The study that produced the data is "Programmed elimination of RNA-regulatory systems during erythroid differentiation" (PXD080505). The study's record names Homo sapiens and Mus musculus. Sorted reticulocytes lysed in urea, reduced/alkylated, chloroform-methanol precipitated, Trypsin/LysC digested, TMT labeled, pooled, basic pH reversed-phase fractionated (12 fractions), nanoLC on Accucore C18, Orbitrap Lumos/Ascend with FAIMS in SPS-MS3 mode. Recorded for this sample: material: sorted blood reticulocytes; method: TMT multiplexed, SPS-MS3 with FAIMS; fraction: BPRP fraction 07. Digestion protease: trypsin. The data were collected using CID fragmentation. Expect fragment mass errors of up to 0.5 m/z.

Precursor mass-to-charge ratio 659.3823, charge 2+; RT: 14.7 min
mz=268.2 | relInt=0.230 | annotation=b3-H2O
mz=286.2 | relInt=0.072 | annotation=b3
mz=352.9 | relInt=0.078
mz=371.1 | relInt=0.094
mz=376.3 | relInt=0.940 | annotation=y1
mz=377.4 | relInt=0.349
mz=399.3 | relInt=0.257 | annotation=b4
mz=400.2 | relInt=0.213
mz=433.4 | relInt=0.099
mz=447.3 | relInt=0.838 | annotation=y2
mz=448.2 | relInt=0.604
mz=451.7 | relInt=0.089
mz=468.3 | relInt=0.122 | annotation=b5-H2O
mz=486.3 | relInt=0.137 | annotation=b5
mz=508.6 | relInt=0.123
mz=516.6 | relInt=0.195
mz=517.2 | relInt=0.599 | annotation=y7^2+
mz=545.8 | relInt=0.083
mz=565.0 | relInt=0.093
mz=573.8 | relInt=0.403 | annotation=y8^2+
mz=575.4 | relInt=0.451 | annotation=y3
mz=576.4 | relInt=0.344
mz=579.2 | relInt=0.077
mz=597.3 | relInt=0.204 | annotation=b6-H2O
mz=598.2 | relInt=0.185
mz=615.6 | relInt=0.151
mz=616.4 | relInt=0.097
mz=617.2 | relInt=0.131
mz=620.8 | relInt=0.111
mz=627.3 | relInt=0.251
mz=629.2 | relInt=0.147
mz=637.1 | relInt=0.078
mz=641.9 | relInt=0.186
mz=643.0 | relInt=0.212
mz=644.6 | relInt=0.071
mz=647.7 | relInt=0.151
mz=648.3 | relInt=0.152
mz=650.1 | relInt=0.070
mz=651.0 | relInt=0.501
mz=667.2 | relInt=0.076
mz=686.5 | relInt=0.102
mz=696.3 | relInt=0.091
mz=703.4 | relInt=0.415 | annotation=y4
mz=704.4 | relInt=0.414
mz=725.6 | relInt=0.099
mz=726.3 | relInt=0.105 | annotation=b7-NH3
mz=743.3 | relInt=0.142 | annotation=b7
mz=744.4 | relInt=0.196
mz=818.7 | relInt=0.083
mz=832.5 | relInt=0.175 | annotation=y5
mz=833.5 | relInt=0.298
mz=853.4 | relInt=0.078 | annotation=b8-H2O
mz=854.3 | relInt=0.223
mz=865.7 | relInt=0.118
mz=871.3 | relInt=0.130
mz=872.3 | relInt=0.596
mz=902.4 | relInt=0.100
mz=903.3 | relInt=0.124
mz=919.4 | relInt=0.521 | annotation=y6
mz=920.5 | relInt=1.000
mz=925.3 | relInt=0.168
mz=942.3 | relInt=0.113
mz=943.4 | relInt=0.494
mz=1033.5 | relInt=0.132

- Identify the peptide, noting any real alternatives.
  ATIISEQQAK[TMT6plex]
How sure: 0.99

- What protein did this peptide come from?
  Signal transducer and activator of transcription 5A (STAT5A, P42229, Homo sapiens), residues 371 to 380 (other genes whose proteins hold it: 3).